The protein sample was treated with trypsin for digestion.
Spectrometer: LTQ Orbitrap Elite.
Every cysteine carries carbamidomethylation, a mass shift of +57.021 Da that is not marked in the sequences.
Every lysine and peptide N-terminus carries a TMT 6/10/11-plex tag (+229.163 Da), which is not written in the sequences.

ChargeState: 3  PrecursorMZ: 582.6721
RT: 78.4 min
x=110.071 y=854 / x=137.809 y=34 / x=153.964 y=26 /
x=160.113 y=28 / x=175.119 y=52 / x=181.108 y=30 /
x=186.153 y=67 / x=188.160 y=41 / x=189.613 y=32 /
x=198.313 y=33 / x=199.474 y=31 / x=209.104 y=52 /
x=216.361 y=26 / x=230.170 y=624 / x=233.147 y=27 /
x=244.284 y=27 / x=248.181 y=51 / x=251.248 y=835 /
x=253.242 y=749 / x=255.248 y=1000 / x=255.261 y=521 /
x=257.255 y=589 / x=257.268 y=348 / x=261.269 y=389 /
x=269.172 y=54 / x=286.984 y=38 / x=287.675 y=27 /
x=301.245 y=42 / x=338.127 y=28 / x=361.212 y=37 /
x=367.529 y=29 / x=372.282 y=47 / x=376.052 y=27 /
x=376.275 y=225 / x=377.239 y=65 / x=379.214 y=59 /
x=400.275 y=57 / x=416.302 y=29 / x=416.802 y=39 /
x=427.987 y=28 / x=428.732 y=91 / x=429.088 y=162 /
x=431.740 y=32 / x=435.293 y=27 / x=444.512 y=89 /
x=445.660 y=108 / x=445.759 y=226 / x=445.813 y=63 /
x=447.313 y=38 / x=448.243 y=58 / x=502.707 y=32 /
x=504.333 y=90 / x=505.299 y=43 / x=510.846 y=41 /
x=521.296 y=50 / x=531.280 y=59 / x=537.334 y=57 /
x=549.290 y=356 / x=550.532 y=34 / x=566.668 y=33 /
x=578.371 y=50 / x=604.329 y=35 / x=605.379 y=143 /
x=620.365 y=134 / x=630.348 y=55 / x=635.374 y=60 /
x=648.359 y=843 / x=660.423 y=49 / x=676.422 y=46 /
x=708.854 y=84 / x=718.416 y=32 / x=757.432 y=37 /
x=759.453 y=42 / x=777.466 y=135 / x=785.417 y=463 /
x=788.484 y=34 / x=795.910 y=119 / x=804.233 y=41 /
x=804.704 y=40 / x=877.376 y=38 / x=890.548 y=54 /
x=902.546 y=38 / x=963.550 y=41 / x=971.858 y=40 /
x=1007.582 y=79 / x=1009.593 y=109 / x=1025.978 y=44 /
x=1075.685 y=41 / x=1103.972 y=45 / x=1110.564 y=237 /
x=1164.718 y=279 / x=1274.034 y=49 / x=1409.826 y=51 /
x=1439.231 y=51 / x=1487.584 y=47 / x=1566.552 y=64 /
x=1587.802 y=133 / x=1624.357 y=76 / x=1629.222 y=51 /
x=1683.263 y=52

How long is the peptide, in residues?
It contains 12 residues.

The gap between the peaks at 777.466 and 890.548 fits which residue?
Gap of 113.082 observed, consistent with residue mass 113.084 for leucine or isoleucine (L/I).

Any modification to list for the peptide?
The answer is no.

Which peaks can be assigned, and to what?
y1+ 376.28
y2+ 504.33
y3+ 605.38
y4+ 676.42
y5+ 777.47
y6+ 890.55
b1+ 361.21
b2+ 448.24
b3+ 549.29
b4+ 648.36
b5+ 785.42
b6++ 428.73
y5-H2O+ 759.45
b3-H2O+ 531.28
b4-H2O+ 630.35
a3+ 521.30
a4+ 620.37
Imm-H 110.07
intact tag 230.17

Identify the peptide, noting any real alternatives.
MSTVHAITATQK (firm, 99%)

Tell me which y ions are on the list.
y1, y2, y3, y4, y5 and y6.

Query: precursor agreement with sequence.
The theoretical value, m/z 582.6710, yields a relative error of +1.9 ppm.